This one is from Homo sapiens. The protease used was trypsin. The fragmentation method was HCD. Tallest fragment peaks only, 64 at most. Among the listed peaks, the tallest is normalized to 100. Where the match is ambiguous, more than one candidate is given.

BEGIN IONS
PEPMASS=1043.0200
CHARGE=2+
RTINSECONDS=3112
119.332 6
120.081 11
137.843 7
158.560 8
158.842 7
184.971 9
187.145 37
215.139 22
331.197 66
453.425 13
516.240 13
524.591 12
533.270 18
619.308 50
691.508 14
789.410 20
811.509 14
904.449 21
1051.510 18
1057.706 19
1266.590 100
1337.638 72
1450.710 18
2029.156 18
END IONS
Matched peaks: y3 331.197, y6 619.308, y8 789.410, y9 904.449, y10 1051.510, y12 1266.590, y13 1337.638, y14 1450.710, b2 215.139, a2 187.145, imm(F) 120.081
Top candidate: TLFGTNLASQFDGLSSNPSK at M+1 [0.90]
Modifications: none; Elemental formula: C91H142N24O32; Calculated monoisotopic mass: 2083.0222 Da; Matched intensity: 73%; Backbone bonds with an ion: 9 of 19; From protein: Huntingtin (HTT, P42858); Organism: Homo sapiens